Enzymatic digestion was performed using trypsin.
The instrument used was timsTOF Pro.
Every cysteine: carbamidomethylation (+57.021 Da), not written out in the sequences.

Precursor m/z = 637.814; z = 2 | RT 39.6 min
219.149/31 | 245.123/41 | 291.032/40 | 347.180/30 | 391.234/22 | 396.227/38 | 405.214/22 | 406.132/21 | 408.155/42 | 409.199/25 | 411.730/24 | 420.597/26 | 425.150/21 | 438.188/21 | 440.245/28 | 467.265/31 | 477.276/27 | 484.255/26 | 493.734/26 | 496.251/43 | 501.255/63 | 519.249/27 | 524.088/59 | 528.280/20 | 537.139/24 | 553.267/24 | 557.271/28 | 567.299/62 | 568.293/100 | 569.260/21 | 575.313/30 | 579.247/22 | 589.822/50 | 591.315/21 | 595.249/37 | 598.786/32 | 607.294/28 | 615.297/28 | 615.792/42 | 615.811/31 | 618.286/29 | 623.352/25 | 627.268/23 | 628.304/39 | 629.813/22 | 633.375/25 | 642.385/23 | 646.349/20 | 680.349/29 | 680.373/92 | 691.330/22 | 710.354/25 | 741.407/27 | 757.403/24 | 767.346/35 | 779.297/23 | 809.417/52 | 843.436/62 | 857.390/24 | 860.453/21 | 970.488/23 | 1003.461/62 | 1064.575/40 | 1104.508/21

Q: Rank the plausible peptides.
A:
1. GITCYLASFSR [99%]

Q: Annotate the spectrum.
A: 680.373 y6 | 567.299 y5 | 1003.461 y8 | 843.436 y7 | 496.251 y4 | 245.123 y2-NH3 | 595.249 b5 | 1104.508 y9

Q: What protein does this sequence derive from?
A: CreA protein (BruAb1_1409, Q57C95), residues 52 to 62.

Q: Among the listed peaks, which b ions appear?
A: b5.

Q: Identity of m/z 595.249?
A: Ion b5 is the peak at m/z 595.249: the first 5 residues (GITCY), charge 1+.

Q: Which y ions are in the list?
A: y4, y5, y6, y7, y8 and y9.